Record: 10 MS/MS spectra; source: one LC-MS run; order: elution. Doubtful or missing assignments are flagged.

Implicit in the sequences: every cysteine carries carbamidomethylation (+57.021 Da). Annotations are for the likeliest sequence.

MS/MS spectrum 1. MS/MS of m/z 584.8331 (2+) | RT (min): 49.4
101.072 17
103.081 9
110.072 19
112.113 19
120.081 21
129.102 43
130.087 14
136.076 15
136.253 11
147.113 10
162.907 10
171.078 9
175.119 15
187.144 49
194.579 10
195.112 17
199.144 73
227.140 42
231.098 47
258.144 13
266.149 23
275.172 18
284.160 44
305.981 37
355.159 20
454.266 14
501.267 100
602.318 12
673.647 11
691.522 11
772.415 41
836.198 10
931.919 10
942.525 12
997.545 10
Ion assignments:
147.113,y1 +K
275.172,y2 +Q
501.267,y4 +PE
602.318,y5 +T
772.415,y7 +GL
942.525,y9 +GL
227.140,b2 +[+26.0157]-IS
284.160,b3 +G
454.266,b5 +LG
129.102,y1-H2O
130.087,y1-NH3
258.144,y2-NH3
266.149,b3-H2O
112.113,a1
199.144,a2
355.159,int PEQ
101.072,immonium Q
Peptide call: [+26.0157]-ISGLGLTPEQK
Conf.: 0.90
Precursor error: +1.5 ppm
Bonds covered: 8 of 10
Protein's organism: Homo sapiens
Measured neutral mass: 1167.652 Da

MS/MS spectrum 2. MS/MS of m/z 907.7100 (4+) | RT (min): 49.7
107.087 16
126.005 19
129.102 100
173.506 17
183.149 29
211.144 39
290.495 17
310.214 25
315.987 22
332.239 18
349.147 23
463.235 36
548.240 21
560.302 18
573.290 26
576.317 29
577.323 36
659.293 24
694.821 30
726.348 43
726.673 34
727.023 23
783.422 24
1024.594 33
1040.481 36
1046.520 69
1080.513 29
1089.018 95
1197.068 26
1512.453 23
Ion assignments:
573.290,y5
1040.481,y19²⁺
1089.018,y20²⁺ +P
726.348,y20³⁺
1197.068,y22²⁺ +DT
1024.594,b10
129.102,y1-H2O
1080.513,y20-NH3²⁺
310.214,int PIV
Peptide call: KIPIVSSLADPLDTPPDSKEGIVVESNHDSHMAK selected as M+1
Conf.: 0.60
Measured neutral mass: 3626.811 Da (M+1 peak)

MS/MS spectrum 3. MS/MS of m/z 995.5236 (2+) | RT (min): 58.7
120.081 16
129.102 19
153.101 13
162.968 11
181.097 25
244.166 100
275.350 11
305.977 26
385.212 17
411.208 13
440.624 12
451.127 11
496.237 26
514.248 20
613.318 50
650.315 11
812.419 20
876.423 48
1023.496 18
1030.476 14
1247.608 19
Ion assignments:
876.423,y8
1023.496,y9 +F
385.212,b4
514.248,b5 +E
613.318,b6 +V
129.102,y1-H2O
1247.608,y11-NH3
496.237,b5-H2O
120.081,immonium F
Peptide call: [+42.0106]-ALGTEVIQLFPEKGNM[+15.9949]GK
Conf.: 0.40
Measured neutral mass: 1989.033 Da

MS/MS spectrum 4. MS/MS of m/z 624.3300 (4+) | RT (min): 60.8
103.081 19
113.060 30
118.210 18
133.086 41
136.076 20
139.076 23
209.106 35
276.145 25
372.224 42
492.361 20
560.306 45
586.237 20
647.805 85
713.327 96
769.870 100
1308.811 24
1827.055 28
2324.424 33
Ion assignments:
372.224,y4
560.306,y6 +TS
647.805,b11²⁺
713.327,b12²⁺ +M
769.870,b13²⁺ +L
Peptide call: LARDEGW[+15.9949]LAEHMLILGITSPAGK
Conf.: 0.30
Measured neutral mass: 2493.291 Da

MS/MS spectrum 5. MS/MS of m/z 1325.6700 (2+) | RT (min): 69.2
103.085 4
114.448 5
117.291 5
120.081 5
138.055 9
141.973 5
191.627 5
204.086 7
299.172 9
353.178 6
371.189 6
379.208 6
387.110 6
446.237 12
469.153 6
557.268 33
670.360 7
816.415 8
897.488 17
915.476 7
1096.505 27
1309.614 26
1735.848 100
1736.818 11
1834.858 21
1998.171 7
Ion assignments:
1096.505,y9
1309.614,y12 +GGV
371.189,b4
816.415,b8
915.476,b9 +V
353.178,b4-H2O
557.268,b6-H2O
446.237,int FGLQ
120.081,immonium F
Peptide call: ELGAFGLQVPSELGGVGLCNTQYAR[+14.0157]
Conf.: 0.35
Measured neutral mass: 2649.325 Da

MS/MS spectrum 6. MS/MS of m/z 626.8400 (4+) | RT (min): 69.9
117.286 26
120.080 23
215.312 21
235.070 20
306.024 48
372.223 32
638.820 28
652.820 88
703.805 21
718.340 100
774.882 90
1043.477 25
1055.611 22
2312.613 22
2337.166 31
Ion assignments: no assignments
Peptide call: none found
Measured neutral mass: 2503.331 Da

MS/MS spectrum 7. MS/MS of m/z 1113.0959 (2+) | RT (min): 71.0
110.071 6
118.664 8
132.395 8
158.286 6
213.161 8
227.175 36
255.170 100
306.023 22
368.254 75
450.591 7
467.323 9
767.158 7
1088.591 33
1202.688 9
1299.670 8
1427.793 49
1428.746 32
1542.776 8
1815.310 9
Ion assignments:
1088.591,y9
255.170,b2 +[+42.0106]-VL
368.254,b3 +I
467.323,b4 +V
227.175,a2
213.161,int IV
Peptide call: [+42.0106]-VLIVSEDPELPYMRPPLSK
Conf.: 0.40
Measured neutral mass: 2224.177 Da

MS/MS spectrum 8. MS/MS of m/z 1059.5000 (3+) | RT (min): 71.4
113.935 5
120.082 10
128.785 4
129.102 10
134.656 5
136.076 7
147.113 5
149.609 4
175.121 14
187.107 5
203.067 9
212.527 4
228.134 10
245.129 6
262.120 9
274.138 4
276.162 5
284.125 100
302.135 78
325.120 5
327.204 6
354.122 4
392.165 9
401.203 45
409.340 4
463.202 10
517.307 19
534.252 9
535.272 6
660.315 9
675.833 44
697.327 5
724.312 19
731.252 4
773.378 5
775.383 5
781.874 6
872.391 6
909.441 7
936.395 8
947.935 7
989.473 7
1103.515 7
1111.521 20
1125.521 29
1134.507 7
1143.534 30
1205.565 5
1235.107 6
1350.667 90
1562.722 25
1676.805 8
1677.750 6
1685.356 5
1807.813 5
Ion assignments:
175.121,y1 +R
276.162,y2 +T
517.307,y4 +QL
909.441,y7 +YND
1125.521,y9 +SE
1350.667,y11 +PK
675.833,y11²⁺
1562.722,y13 +PD
781.874,y13²⁺
1676.805,y14 +N
947.935,y16²⁺ +AF
1143.534,y19²⁺ +PFM[+15.9949]
203.067,b2 +DS
302.135,b3 +V
401.203,b4 +V
775.383,b7 +LNF
773.378,y13-NH3²⁺
1111.521,y19-CH4SO²⁺
1134.507,y19-H2O²⁺
284.125,b3-H2O
1807.813,b16-NH3
274.138,a3
187.107,int SV
228.134,int LN
245.129,int PF
262.120,int NF
327.204,int VLN
392.165,int PFM[+15.9949]
463.202,int PFM[+15.9949]A
724.312,int PFM[+15.9949]AFN
120.082,immonium F
136.076,immonium Y
Peptide call: DSVVLNFNPFM[+15.9949]AFNPDPKSEYNDQLTR selected as M+2
Conf.: 0.65
Close rivals: DSVVLNFN[+0.9840]PFM[+15.9949]AFNPDPKSEYNDQLTR selected as M+1 0.15; DSVVLN[+0.9840]FNPFM[+15.9949]AFNPDPKSEYNDQLTR selected as M+1 0.15
Protein's organism: Homo sapiens
Measured neutral mass: 3175.478 Da (M+2 peak)

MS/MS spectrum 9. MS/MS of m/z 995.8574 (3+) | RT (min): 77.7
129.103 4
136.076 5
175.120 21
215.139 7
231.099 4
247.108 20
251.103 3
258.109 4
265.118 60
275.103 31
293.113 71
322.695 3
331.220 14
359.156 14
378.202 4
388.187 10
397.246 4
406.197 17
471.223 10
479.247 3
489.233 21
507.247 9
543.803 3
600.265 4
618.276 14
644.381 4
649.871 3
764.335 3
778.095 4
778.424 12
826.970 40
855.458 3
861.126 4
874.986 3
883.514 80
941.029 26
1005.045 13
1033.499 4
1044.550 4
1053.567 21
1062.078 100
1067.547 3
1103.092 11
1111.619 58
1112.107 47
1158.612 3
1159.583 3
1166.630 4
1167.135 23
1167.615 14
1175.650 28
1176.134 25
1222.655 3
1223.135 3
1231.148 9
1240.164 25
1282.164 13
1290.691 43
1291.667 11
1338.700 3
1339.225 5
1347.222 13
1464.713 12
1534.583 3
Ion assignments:
175.120,y1 +R
331.220,y2 +R
644.381,y5 +ALE
322.695,y5²⁺
543.803,y9²⁺
649.871,y11²⁺ +VL
826.970,y14²⁺ +PKE
883.514,y15²⁺ +L
941.029,y16²⁺ +D
1005.045,y17²⁺ +Q
1062.078,y18²⁺ +N
1111.619,y19²⁺ +V
1175.650,y20²⁺ +Q
1240.164,y21²⁺ +E
1290.691,y22²⁺ +T
1347.222,y23²⁺ +L
293.113,b2 +[+42.0106]-SY
406.197,b3 +L
507.247,b4 +T
764.335,b6 +EQ
874.986,y15-NH3²⁺
1053.567,y18-NH3²⁺
1103.092,y19-NH3²⁺
1166.630,y20-H2O²⁺
1167.135,y20-NH3²⁺
1231.148,y21-H2O²⁺
1282.164,y22-NH3²⁺
1338.700,y23-NH3²⁺
275.103,b2-H2O
388.187,b3-H2O
489.233,b4-H2O
618.276,b5-H2O
265.118,a2
378.202,a3
479.247,a4
215.139,int LT
231.099,int TE
258.109,int EQ
359.156,int TEQ
471.223,int EQVN
136.076,immonium Y
Peptide call: [+42.0106]-SYLTEQVNQDLPKEVLAELEALERR
Conf.: 0.80
Measured neutral mass: 2984.550 Da

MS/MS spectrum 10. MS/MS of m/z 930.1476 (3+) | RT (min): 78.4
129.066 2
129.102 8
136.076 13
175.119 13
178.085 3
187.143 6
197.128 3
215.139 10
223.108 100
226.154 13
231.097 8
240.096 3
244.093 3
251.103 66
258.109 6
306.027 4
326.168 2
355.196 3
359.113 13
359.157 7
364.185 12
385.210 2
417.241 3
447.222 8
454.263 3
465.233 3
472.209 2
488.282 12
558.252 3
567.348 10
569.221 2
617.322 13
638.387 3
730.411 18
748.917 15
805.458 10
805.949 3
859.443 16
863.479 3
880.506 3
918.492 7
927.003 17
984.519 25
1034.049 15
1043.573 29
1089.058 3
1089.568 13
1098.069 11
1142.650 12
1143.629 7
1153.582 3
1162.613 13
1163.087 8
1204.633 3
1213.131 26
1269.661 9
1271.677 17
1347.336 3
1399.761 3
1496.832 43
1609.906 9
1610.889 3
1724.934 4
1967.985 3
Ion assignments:
175.119,y1 +R
417.241,y3 +LE
488.282,y4 +A
617.322,y5 +E
730.411,y6 +L
859.443,y7 +E
1043.573,y9 +LA
1142.650,y10 +V
1271.677,y11 +E
1399.761,y12 +K
1496.832,y13 +P
748.917,y13²⁺
1609.906,y14 +L
805.458,y14²⁺
1724.934,y15 +D
927.003,y16²⁺ +Q
984.519,y17²⁺ +N[+0.9840]
1034.049,y18²⁺ +V
1098.069,y19²⁺ +Q
1162.613,y20²⁺ +E
1213.131,y21²⁺ +T
1269.661,y22²⁺ +L
251.103,b2 +SY
364.185,b3 +L
465.233,b4 +T
918.492,y16-NH3²⁺
1089.058,y19-H2O²⁺
1089.568,y19-NH3²⁺
1153.582,y20-H2O²⁺
1204.633,y21-NH3²⁺
447.222,b4-H2O
223.108,a2
187.143,int LT-CO
197.128,int LT-H2O
215.139,int LT
226.154,int PK
231.097,int TE
240.096,int EQ-H2O
244.093,int N[+0.9840]Q
258.109,int EQ
326.168,int DLP
355.196,int PKE
359.157,int TEQ
454.263,int DLPK
567.348,int PKEVL
638.387,int PKEVLA
136.076,immonium Y
Peptide call: SYLTEQVN[+0.9840]QDLPKEVLAELEALER
Conf.: 0.98
Precursor error: +1.1 ppm
Bonds covered: 20 of 23
Protein's organism: Homo sapiens
Measured neutral mass: 2787.421 Da

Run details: The sample was obtained from Homo sapiens. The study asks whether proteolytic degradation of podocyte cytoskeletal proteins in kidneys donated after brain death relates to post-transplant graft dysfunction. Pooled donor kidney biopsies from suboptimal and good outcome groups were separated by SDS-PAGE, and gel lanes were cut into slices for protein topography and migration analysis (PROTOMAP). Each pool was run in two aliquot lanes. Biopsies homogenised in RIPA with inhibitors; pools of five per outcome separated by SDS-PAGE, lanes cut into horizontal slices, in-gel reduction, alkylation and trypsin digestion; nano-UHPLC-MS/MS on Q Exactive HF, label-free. Experimental condition: run type: fraction series; material: kidney cortex biopsy, pooled; fraction: gel slice 11. The peptides result from digestion with trypsin. Mass spectrometer: Q Exactive HF.